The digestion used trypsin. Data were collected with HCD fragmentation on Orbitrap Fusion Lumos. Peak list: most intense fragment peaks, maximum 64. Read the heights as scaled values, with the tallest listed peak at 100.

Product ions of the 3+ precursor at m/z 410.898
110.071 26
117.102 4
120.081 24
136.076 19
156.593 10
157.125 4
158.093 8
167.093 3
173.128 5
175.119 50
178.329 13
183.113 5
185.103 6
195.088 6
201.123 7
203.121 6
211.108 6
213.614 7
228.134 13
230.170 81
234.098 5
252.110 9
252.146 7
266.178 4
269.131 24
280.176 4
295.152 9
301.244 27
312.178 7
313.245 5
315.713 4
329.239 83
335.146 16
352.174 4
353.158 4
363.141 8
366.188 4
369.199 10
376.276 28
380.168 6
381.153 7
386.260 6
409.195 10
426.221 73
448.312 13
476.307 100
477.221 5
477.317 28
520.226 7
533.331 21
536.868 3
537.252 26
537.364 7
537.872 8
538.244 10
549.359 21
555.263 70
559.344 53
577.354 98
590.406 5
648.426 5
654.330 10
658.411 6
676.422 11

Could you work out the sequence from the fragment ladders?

Precursor (3+) at m/z 410.898: neutral mass 1229.672 Da.

The y ions, taken from the C-terminus, build up from water plus a proton (19.018):
y1 175.119: +156.101 = R
y2 312.178: +137.059 = H
y3 369.199: +57.021 = G
y4 426.221: +57.022 = G
y5 555.263: +129.042 = E
y6 654.330: +99.067 = V
Between the last y ion and the whole peptide (MH+): 576.35 = a gap that this step does not resolve

The b-ion series, read from the N-terminus, with a start of 1.007 (one proton):
b1 329.239: +328.232 = V with the terminal +229.16
b2 476.307: +147.068 = F
b3 577.354: +101.047 = T
b4 676.422: +99.068 = V

We match the spectrum to [TMT6plex]-VFTVEGGHR, calculated mass 1229.672 Da.

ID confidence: 99%
Explained peaks: b(2) at 476.307, b(3) at 577.354, b(1) at 329.239, intact tag at 230.170, y(4) at 426.221, y(5) at 555.263, b(3)-H2O at 559.344, y(1) at 175.119, a(1) at 301.244, H immonium at 110.071, y(5)-H2O at 537.252, F immonium at 120.081, y(5)-H2O++ at 269.131, a(3) at 549.359, a(2) at 448.312, b(4) at 676.422, y(6) at 654.330, y(3) at 369.199, y(4)-NH3 at 409.195, y(2)++ at 156.593, GGH internal at 252.110, y(2)-NH3 at 295.152, y(1)-NH3 at 158.093, EGGH internal at 381.153, y(2) at 312.178, TV internal at 201.123, y(4)++ at 213.614, b(4)-H2O at 658.411, y(3)++ at 185.103, GH internal at 195.088, TV-H2O internal at 183.113, a(4) at 648.426, TV-CO internal at 173.128, y(3)-NH3 at 352.174, GH-CO internal at 167.093